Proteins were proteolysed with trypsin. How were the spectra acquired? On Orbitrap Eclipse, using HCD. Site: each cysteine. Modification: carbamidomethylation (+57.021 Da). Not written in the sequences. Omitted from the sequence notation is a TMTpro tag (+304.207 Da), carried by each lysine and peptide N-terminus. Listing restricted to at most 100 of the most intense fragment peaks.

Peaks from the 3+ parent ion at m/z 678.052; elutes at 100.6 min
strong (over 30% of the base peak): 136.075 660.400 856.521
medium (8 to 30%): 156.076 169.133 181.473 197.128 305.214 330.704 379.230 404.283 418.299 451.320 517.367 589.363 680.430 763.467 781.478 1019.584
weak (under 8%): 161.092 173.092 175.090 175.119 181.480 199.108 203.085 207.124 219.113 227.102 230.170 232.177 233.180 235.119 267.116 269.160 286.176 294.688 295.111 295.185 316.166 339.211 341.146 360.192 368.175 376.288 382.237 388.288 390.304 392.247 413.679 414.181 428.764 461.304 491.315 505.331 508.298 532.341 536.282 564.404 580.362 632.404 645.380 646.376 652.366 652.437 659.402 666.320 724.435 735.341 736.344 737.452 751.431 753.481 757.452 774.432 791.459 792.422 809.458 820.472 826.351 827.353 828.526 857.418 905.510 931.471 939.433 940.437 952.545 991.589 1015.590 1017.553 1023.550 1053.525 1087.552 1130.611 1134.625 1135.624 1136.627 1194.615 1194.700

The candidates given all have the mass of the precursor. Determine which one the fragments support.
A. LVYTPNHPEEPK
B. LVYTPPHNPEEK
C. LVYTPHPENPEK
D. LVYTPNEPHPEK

C: LVYTPHPENPEK.

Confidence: firm
Assigned peaks: 136.075 -> Imm-Y, 199.108 -> TP internal, 207.124 -> PH-CO internal, 227.102 -> PE internal, 235.119 -> PH internal, 305.214 -> tag ion, 339.211 -> y3++, 341.146 -> PEN internal, 390.304 -> a1+, 418.299 -> b1+, 451.320 -> y1+, 508.298 -> b6++, 517.367 -> b2+, 580.362 -> y2+, 652.437 -> a3+, 659.402 -> y3-H2O+, 680.430 -> b3+, 753.481 -> a4+, 763.467 -> b4-H2O+, 774.432 -> y4-NH3+, 781.478 -> b4+, 791.459 -> y4+, 1015.590 -> b6+, 1017.553 -> y6+